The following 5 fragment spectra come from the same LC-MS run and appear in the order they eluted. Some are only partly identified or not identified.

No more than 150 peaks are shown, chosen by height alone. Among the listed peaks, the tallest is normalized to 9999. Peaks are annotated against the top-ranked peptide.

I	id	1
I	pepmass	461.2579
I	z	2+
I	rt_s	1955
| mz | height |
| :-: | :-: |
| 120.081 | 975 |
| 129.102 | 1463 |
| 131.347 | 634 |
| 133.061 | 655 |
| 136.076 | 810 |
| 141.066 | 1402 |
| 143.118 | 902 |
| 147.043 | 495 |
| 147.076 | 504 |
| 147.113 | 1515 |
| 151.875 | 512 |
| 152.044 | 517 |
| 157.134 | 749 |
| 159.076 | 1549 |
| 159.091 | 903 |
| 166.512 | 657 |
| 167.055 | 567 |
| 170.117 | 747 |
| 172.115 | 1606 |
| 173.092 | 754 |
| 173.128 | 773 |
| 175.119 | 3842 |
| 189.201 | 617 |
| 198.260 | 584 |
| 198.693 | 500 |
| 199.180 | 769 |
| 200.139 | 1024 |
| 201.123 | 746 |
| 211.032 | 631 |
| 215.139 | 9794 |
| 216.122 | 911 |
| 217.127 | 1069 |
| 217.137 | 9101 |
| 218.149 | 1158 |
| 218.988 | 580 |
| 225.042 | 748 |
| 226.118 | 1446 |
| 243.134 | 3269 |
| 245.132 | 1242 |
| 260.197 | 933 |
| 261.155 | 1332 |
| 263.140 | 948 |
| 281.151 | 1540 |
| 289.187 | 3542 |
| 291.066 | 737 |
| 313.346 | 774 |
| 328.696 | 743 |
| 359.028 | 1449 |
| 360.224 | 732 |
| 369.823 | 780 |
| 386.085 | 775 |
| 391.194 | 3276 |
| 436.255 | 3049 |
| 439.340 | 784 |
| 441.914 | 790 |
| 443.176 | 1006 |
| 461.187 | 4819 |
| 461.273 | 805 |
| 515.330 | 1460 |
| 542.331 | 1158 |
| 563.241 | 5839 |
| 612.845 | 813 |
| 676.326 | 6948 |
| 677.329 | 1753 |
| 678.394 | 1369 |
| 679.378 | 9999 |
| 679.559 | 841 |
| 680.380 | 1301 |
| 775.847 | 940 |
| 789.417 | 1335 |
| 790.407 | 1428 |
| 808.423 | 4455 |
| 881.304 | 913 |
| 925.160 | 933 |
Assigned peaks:
147.113: y1 +K
218.149: y2 +A
289.187: y3 +A
436.255: y4 +F
679.378: y7 +GSV
808.423: y8 +E
243.134: b2 +IE
129.102: y1-18
200.139: y2-18
201.123: y2-17
790.407: y8-18
215.139: a2
120.081: imm(F)
680.380: y7 isotope
Possible identities: {"IEGSVFAAK": "95%"}
Modified residues: none; Backbone bonds with an ion: 6 of 8; From protein: Ancillary SecYEG translocon subunit/Cell division coordinator CpoB TPR domain-containing protein (THSYN_01920, A0A2K8U2M4); Location: 712-720; Protein's organism: Candidatus Thiodictyon; Precursor neutral mass: 920.501 Da; Order not fixed by the main ion series: G3-V5

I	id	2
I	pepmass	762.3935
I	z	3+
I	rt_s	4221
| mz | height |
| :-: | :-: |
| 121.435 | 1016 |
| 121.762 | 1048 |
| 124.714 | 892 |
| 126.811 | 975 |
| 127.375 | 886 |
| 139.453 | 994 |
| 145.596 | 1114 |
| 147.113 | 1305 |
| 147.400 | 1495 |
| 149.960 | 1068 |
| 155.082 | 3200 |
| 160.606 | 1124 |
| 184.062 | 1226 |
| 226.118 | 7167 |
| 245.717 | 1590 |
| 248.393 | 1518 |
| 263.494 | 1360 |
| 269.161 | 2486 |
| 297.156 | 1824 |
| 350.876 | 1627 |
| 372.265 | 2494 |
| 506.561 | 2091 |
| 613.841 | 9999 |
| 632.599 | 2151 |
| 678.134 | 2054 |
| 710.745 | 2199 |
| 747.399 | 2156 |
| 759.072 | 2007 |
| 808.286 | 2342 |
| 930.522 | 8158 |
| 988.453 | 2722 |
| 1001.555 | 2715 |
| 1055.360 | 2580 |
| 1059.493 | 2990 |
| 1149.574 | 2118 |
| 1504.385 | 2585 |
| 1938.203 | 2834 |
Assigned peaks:
147.113: y1 +K
930.522: y10
1001.555: y11 +A
613.841: y14^2 +PGA
988.453: b13
1059.493: b14 +A
226.118: int(APG)
297.156: int(GAAP)
Possible identities: {"AAGAM(+15.99)LGGGASGAAPGAAGGGLSDLLAK": "60%"}
Precursor neutral mass: 2284.159 Da

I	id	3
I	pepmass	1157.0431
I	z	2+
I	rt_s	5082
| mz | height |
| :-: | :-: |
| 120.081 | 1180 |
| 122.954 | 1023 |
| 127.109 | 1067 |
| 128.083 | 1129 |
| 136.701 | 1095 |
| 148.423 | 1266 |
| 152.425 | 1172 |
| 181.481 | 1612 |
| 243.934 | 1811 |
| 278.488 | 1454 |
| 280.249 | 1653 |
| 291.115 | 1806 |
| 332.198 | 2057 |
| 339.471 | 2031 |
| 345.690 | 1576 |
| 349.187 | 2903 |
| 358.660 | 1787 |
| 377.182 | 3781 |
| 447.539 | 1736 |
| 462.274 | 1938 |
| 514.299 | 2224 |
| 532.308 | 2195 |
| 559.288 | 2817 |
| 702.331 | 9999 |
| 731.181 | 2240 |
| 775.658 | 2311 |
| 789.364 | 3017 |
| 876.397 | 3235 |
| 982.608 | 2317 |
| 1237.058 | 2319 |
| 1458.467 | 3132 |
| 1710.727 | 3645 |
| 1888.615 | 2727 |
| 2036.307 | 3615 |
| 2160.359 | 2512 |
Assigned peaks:
702.331: y6
789.364: y7 +S
876.397: y8 +S
1710.727: y15
377.182: b4
349.187: a4
332.198: int(AFI)
120.081: imm(F)
Possible identities: {"ASAFILSIDDEQFSSPEEAEK": "90%"}
Modified residues: none; Backbone bonds with an ion: 5 of 20; From protein: Lysine decarboxylase (THSYN_12785, A0A2K8U835); Location: 57-77; Protein's organism: Candidatus Thiodictyon; Precursor neutral mass: 2312.072 Da; Order not fixed by the main ion series: A1-F4, S7-F13, P16-K21

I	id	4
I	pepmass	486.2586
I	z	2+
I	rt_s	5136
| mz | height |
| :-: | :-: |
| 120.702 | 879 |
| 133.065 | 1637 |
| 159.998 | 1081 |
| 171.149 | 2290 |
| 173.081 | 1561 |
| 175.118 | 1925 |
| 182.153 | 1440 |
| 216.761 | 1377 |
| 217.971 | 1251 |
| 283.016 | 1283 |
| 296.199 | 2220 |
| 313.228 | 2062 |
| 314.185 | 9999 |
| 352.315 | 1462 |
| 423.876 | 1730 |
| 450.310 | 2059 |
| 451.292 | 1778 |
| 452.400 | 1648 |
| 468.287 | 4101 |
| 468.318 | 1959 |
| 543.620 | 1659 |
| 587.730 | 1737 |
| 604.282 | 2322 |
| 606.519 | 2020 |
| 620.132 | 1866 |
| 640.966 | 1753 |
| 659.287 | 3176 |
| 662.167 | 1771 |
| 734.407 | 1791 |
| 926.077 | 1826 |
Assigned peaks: nothing assigned
Possible identities: no reliable match
Precursor neutral mass: 970.503 Da

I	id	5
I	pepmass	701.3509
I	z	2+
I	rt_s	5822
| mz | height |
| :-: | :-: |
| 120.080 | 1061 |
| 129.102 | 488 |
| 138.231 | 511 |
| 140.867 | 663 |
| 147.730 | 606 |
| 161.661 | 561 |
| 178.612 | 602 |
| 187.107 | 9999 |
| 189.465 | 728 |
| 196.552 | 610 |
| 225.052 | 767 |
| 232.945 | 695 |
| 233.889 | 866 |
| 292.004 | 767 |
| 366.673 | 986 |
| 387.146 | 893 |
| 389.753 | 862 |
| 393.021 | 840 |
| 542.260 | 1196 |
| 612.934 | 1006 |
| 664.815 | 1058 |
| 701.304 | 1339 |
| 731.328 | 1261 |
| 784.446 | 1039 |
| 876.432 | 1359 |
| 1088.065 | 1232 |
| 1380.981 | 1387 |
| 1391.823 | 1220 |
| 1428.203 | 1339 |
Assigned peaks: nothing assigned
Possible identities: none found
Precursor neutral mass: 1400.687 Da

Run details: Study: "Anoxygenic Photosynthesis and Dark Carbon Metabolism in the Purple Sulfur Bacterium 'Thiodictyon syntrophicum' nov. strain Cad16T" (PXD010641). Taxonomy: Candidatus Thiodictyon syntrophicum str. Cad16. Digestion of the proteins employed trypsin. The spectra come from Q Exactive, and fragmentation was by HCD.